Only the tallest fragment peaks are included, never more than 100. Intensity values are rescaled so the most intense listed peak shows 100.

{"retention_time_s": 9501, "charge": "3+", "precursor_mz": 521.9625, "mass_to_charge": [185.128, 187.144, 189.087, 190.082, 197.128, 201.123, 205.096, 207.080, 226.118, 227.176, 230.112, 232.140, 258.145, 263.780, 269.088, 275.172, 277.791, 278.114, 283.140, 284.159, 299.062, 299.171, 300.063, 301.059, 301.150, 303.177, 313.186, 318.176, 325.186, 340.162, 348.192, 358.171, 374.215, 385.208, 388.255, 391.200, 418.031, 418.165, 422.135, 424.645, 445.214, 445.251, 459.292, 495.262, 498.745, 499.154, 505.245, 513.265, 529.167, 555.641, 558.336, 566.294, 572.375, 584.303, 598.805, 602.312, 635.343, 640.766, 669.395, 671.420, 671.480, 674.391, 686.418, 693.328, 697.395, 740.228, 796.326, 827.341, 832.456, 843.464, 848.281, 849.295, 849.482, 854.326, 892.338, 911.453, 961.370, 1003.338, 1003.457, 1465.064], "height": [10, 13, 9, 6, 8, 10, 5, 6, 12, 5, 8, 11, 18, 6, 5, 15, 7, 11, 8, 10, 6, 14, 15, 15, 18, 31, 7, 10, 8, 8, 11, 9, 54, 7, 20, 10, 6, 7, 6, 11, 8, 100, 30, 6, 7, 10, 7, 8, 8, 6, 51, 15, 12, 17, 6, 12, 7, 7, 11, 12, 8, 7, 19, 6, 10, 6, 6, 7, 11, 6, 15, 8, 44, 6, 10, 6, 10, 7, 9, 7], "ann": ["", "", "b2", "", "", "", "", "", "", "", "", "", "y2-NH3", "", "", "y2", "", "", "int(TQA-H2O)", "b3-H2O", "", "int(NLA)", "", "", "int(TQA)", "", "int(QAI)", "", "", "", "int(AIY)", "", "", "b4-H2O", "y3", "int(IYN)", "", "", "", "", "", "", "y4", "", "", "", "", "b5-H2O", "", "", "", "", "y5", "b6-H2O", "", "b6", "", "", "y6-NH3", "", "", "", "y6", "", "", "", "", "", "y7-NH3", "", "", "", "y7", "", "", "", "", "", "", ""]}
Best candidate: STLTQAIYNLALQK
Certainty: secure
Modifications: none
Elemental formula: C70H118N18O22
Mass error: -0.7 ppm
Bonds covered: 8 of 13
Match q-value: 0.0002
From protein: Outer membrane efflux protein, putative (CT1347, Q8KCR6)
Location: 440-453
Organism: Chlorobaculum tepidum
Precursor neutral mass: 1562.866 Da

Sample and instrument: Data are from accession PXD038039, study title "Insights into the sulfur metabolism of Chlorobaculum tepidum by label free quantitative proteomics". The sample was prepared from Chlorobaculum tepidum TLS. Recorded for this sample: material: whole cell lysate; time: 40 hours post incubation. Digestion of the proteins employed trypsin. These are HCD spectra.